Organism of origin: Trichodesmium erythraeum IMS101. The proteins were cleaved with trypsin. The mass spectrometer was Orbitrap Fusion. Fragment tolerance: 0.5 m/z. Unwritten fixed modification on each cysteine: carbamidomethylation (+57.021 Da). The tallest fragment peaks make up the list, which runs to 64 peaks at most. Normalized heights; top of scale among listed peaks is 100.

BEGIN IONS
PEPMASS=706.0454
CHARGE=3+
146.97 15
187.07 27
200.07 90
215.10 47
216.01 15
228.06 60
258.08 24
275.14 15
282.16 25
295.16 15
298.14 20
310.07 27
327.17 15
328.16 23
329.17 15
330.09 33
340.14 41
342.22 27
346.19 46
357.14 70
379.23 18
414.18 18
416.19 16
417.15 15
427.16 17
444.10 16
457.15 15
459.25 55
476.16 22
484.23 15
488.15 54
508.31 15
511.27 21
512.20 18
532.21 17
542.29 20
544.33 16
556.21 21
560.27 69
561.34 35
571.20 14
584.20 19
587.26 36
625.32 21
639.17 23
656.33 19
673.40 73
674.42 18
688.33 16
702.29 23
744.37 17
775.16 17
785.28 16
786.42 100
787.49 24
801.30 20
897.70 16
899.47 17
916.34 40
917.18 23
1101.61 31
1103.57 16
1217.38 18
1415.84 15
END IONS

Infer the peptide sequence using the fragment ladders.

Given a precursor m/z of 706.0454 and a charge of 3+, the neutral mass equals 2115.114 Da.

The y series goes from the C-terminus, and its starting value is water plus a proton (19.018):
y1 146.97: +127.95 = K/Q
y2 275.14: +128.17 = K/Q
y3 346.19: +71.05 = A
y4 459.25: +113.06 = L/I
y5 560.27: +101.02 = T
y6 673.40: +113.13 = L/I
y7 786.42: +113.02 = L/I
y8 899.47: +113.05 = L/I
y10 1101.61: +202.14 = possibly A + M, or D + S, or T + T
Whole peptide (MH+) minus the last y ion: 1014.51 = residues left unassigned

The b-ion series, read from the N-terminus, with a start of 1.007 (one proton):
b2 228.06: +227.05 = possibly A + R, or K/Q + V, or L/I + N
b3 357.14: +129.08 = E
b4 488.15: +131.01 = M
b5 587.26: +99.11 = V
b6 702.29: +115.03 = D
b7 801.30: +99.01 = V
b8 916.34: +115.04 = D
b 1217.38: +301.04 = possibly D + W

From b 916.34, y 1101.61 and the neutral mass: 99.18 = V

These steps get as far as [227.05 Da]EMVDVDV[202.14 Da]LLLTLA(K/Q)(K/Q), leaving the gaps open. Mass does not tell L from I, so L stands for either.

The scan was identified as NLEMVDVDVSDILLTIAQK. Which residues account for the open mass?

NL accounts for the 227.05 gap (calc. 227.127).
SD accounts for the 202.14 gap (calc. 202.059).
The whole peptide comes to 2115.113 Da, against 2115.114 measured.

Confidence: 99%
Ion assignments: [(146.97, "y(1)+"), (200.07, "a(2)+"), (228.06, "b(2)+"), (258.08, "y(2)-NH3+"), (275.14, "y(2)+"), (328.16, "y(3)-H2O+"), (340.14, "b(3)-NH3+"), (346.19, "y(3)+"), (357.14, "b(3)+"), (459.25, "y(4)+"), (488.15, "b(4)+"), (508.31, "b(9)++ or y(9)++"), (542.29, "y(5)-H2O+ or y(10)-H2O++"), (560.27, "y(5)+"), (587.26, "b(5)+"), (656.33, "y(6)-NH3+"), (673.40, "y(6)+"), (674.42, "y(6)+ 13C"), (702.29, "b(6)+"), (786.42, "y(7)+"), (787.49, "y(7)+ 13C"), (801.30, "b(7)+"), (899.47, "y(8)+"), (916.34, "b(8)+"), (917.18, "b(8)+ 13C"), (1101.61, "y(10)+"), (1217.38, "b(11)+")]